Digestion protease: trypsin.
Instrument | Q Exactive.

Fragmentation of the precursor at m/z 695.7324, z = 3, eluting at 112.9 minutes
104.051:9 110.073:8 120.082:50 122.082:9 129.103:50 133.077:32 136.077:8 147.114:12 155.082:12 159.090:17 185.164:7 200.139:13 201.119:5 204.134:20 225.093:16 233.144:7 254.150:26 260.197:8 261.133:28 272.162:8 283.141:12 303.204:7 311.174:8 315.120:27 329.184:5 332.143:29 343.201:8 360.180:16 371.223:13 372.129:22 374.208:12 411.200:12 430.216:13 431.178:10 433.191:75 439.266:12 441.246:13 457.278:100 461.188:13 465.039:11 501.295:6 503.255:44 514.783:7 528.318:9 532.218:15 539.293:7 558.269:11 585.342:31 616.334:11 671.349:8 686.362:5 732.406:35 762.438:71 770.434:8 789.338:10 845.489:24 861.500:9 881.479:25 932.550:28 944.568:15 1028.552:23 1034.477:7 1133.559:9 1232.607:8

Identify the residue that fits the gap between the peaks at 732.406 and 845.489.
The spacing of 113.083 matches leucine or isoleucine (L/I), whose residue mass is 113.084.

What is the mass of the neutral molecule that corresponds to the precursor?
It comes to 2084.175 Da, via (m/z − 1.00728) × 3.

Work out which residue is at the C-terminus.
The residue is lysine (K).

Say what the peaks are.
147.114,y1 +K
204.134,y2 +G
303.204,y3 +V
457.278,y5 +PG
528.318,y6 +A
585.342,y7 +G
732.406,y8 +F
845.489,y9 +L
944.568,y10 +V
272.162,b3 +ASI
343.201,b4 +A
881.479,b9
441.246,b9²⁺
1028.552,b10 +F
514.783,b10²⁺
129.103,y1-H2O
254.150,b3-H2O
770.434,b15-H2O²⁺
283.141,internal PGQ
311.174,internal PGVG
411.200,internal PGQQ
558.269,internal PGQQF
671.349,internal PGQQFL
120.082,imm(F)

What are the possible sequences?
- ASIAKPGQQFLVLFGAPGVGK: 99%

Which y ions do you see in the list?
y1, y2, y3, y5, y6, y7, y8, y9 and y10.

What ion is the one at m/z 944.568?
Assignment for m/z 944.568: y10, i.e. the last 10 residues (VLFGAPGVGK), charge 1+.